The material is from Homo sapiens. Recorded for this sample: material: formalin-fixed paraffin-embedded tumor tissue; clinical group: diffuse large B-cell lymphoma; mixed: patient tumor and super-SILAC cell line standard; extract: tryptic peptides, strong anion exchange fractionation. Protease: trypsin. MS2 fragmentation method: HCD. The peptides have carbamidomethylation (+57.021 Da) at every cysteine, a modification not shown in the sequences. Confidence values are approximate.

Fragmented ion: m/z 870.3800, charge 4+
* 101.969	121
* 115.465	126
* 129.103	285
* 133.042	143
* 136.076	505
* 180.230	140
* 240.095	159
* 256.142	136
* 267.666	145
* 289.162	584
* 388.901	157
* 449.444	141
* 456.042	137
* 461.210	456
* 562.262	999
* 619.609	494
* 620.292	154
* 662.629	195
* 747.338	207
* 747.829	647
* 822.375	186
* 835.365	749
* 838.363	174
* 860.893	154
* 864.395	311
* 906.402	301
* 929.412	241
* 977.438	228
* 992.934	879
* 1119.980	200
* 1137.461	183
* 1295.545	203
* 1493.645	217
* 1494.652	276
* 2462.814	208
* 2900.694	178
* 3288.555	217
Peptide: KAAEAHVDAHYYEQNEQPTGTCAACITGDNR picked at isotope +1, 60%; KAAEAHVDAHYYEQN[Deamidated]EQPTGTCAACITGDNR, 10%; KAAEAHVDAHYYEQ[Deamidated]NEQPTGTCAACITGDNR, 10%; KAAEAHVDAHYYEQNEQ[Deamidated]PTGTCAACITGDNR, 5%
Protein match: Adenosine kinase (ADK, P55263)
Protein's organism: Homo sapiens
Interpreted peaks (best match): 133.042 [imm(C(cam))], 136.076 [imm(Y)], 289.162 [y2], 461.210 [y4], 562.262 [y5], 619.609 [b16(3+)], 747.338 [y14(2+)], 835.365 [y7], 864.395 [b15(2+)], 906.402 [y8], 977.438 [y9], 992.934 [b17(2+)], 1137.461 [y10], 1295.545 [y12], 1493.645 [y14], 1494.652 [y14 13C]